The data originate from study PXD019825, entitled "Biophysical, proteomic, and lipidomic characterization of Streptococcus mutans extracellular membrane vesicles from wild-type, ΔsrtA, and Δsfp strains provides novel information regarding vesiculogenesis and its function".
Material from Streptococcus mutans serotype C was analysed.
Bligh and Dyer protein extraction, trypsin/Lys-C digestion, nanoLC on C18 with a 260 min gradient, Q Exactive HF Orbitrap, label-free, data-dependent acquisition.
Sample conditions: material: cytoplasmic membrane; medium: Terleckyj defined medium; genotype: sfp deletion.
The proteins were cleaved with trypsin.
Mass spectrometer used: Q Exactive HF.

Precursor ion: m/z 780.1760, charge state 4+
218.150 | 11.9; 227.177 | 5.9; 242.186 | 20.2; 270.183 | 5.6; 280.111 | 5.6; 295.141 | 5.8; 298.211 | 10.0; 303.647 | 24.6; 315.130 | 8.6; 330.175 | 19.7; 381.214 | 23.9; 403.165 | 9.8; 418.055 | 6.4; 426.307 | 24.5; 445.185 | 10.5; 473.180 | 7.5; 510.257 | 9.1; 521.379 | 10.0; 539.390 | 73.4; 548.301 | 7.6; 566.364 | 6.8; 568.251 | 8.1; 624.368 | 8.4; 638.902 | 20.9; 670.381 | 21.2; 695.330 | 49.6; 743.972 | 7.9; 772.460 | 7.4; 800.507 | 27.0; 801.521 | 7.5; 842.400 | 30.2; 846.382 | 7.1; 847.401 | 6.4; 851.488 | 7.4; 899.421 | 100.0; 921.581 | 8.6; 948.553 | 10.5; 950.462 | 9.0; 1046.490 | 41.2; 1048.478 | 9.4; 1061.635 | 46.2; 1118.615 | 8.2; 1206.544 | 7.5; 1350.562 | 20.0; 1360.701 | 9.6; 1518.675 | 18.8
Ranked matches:
  LALKLPGLDLKNPIIPASGC[+57.0215]FGFGQEYAK, confident
Modified residues: carbamidomethylation on C20; Chemical formula: C145H229N35O39S; Precursor error: +0.5 ppm; Matched intensity: 70%; From protein: Dihydroorotate dehydrogenase (pyrDB, Q8DTV0); Organism: Streptococcus mutans; Neutral mass: 3116.675 Da; Residues the ladder does not order: L1-L3, P6-D9, L10-N12, P13-I14, S18-G19, G24-Q25, A28-K29
What each peak is:
218.150 | 11.9 [y2]; 227.177 | 5.9 [int(II)]; 242.186 | 20.2 [int(LK)]; 270.183 | 5.6 [unknown]; 280.111 | 5.6 [unknown]; 295.141 | 5.8 [unknown]; 298.211 | 10.0 [b3]; 303.647 | 24.6 [unknown]; 315.130 | 8.6 [int(GQE)]; 330.175 | 19.7 [unknown]; 381.214 | 23.9 [y3]; 403.165 | 9.8 [unknown]; 418.055 | 6.4 [unknown]; 426.307 | 24.5 [b4]; 445.185 | 10.5 [unknown]; 473.180 | 7.5 [int(PASGC[+57.0215])]; 510.257 | 9.1 [y4]; 521.379 | 10.0 [b5-H2O]; 539.390 | 73.4 [b5]; 548.301 | 7.6 [unknown]; 566.364 | 6.8 [b16 3+]; 568.251 | 8.1 [unknown]; 624.368 | 8.4 [int(PGLDLK)]; 638.902 | 20.9 [b12 2+]; 670.381 | 21.2 [unknown]; 695.330 | 49.6 [y6]; 743.972 | 7.9 [b14 2+]; 772.460 | 7.4 [unknown]; 800.507 | 27.0 [b15 2+]; 801.521 | 7.5 [unknown]; 842.400 | 30.2 [y7]; 846.382 | 7.1 [unknown]; 847.401 | 6.4 [unknown]; 851.488 | 7.4 [unknown]; 899.421 | 100.0 [y8]; 921.581 | 8.6 [b9]; 948.553 | 10.5 [unknown]; 950.462 | 9.0 [unknown]; 1046.490 | 41.2 [y9]; 1048.478 | 9.4 [unknown]; 1061.635 | 46.2 [unknown]; 1118.615 | 8.2 [unknown]; 1206.544 | 7.5 [y10]; 1350.562 | 20.0 [y12]; 1360.701 | 9.6 [b26-NH3 2+]; 1518.675 | 18.8 [y14]